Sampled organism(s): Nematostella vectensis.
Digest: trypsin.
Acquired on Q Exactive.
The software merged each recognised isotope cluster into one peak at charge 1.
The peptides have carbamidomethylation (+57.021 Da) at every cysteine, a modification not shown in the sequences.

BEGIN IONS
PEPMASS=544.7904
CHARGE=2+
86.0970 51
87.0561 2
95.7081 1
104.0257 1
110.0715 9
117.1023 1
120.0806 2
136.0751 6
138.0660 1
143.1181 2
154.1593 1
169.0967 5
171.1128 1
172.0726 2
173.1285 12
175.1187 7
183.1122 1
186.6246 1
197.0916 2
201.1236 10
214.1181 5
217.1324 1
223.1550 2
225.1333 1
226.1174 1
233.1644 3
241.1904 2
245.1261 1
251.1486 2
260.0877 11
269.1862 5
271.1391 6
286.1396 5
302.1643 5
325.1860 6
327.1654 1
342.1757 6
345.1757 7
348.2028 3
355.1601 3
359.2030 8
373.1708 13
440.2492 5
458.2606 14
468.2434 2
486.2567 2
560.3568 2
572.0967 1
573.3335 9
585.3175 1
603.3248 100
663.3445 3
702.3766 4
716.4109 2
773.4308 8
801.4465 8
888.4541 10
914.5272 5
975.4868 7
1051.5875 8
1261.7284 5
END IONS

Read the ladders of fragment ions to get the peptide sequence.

The precursor sits at m/z 544.7904 with charge 2+, so the neutral mass is 1087.566 Da.

y ions: C-terminus first, starting mass water plus a proton (19.018):
y1 175.1187: +156.1009 = R
y3 359.2030: +184.0843 = perhaps P + S (order unknown)
y5 603.3248: +244.1218 = perhaps F + P, or L/I + M (order unknown)
y6 716.4109: +113.0861 = L/I
y7 773.4308: +57.0199 = G
y8 888.4541: +115.0233 = D
y9 975.4868: +87.0327 = S
How far from the last y ion to MH+? 113.09 = L/I

b series, N-terminal residue first, counted from a proton (1.007):
b2 201.1236: +200.1163 = perhaps L/I + S, or T + V (order unknown)
b4 373.1708: +172.0472 = perhaps D + G (order unknown)
b5 486.2567: +113.0859 = L/I

These steps get as far as LSDGL[244.1218][184.0843]R, leaving the gaps open. L stands for leucine or isoleucine, which have the same mass.

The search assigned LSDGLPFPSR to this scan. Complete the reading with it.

244.1218 = PF (calculated 244.121)
184.0843 = PS (calculated 184.085)
Whole peptide: calculated 1087.566 Da, measured 1087.566.

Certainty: 0.99
Peak assignments:
m/z 86.10: imm(L/I)
m/z 120.08: imm(F)
m/z 143.12: int GL-CO
m/z 171.11: int GL
m/z 173.13: a2+
m/z 175.12: y1+
m/z 183.11: b2-H2O+
m/z 201.12: b2+
m/z 245.13: y2-NH3+
m/z 260.09: int SDG
m/z 286.14: int DGL
m/z 302.16: y5++
m/z 342.18: y3-NH3+
m/z 345.18: a4+
m/z 355.16: b4-H2O+
m/z 359.20: y3+
m/z 373.17: b4+
m/z 458.26: a5+
m/z 468.24: b5-H2O+
m/z 486.26: b5+
m/z 585.32: y5-H2O+
m/z 603.32: y5+
m/z 716.41: y6+
m/z 773.43: y7+
m/z 888.45: y8+
m/z 975.49: y9+